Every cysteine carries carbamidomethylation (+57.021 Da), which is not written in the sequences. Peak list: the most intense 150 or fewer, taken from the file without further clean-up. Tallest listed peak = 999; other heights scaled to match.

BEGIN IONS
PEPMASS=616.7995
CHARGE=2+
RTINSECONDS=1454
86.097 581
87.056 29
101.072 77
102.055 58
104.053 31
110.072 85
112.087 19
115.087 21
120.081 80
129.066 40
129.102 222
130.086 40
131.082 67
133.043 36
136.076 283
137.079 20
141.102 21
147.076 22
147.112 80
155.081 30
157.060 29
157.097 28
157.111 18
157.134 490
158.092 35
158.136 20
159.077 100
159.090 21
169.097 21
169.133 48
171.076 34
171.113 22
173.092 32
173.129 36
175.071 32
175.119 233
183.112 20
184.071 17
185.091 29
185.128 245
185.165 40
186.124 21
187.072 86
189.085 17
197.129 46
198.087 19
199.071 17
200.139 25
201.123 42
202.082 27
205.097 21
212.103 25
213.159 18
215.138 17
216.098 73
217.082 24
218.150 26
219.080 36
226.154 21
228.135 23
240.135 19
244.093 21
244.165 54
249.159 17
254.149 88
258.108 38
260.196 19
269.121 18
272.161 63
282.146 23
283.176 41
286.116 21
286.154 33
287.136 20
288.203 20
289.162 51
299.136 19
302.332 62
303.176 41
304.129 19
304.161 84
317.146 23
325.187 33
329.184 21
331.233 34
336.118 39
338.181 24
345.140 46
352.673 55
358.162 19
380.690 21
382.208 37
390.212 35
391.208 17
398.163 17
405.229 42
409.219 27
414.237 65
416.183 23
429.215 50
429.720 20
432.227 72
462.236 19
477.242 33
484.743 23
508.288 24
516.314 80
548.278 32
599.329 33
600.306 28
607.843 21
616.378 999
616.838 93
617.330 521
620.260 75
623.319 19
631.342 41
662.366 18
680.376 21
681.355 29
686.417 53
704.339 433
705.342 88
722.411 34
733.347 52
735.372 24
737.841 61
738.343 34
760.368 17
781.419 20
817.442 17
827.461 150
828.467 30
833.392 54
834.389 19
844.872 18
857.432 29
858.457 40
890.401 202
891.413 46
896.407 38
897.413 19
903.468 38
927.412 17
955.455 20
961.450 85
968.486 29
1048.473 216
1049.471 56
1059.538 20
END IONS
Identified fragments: [(86.097, "imm L/I"), (101.072, "internal-AG-CO"), (102.055, "imm E"), (104.053, "imm M"), (112.087, "imm R-NH3"), (129.066, "internal-AG"), (131.082, "internal-SA-CO"), (157.097, "internal-PS-CO"), (157.134, "a2"), (158.092, "y1-NH3"), (158.136, "a2 isotope"), (159.077, "internal-SA"), (173.129, "internal-IS-CO"), (175.119, "y1"), (183.112, "internal-IS-H2O"), (185.091, "internal-PS"), (185.128, "b2"), (187.072, "internal-GE"), (198.087, "internal-SAG-H2O"), (201.123, "internal-IS"), (216.098, "internal-SAG"), (244.165, "a3"), (254.149, "b3-H2O"), (258.108, "internal-AGE"), (272.161, "b3"), (325.187, "b4-H2O"), (329.184, "internal-ISAG"), (345.140, "internal-SAGE"), (352.673, "y6^2+"), (382.208, "b5-H2O"), (405.229, "y3"), (704.339, "y6"), (705.342, "y6 isotope"), (890.401, "y8"), (961.450, "y9"), (1048.473, "y10"), (1049.471, "y10 isotope")]
Best match: AISAGEPSDMVR (secure, 99%)
Mass error: -1.8 ppm
Backbone bonds with an ion: 6 of 11
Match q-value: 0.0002
Measured neutral mass: 1231.584 Da

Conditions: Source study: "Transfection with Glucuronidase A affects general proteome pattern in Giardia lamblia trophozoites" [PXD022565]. Taxon: Giardia duodenalis assemblage B. The sample: strain: WBC6; material: trophozoites; genotype: wild type (untransfected); medium: modified TYI-S-33. Peptides were generated by digestion with trypsin. The peptide ions were fragmented by HCD; the mass spectrometer was Q Exactive HF.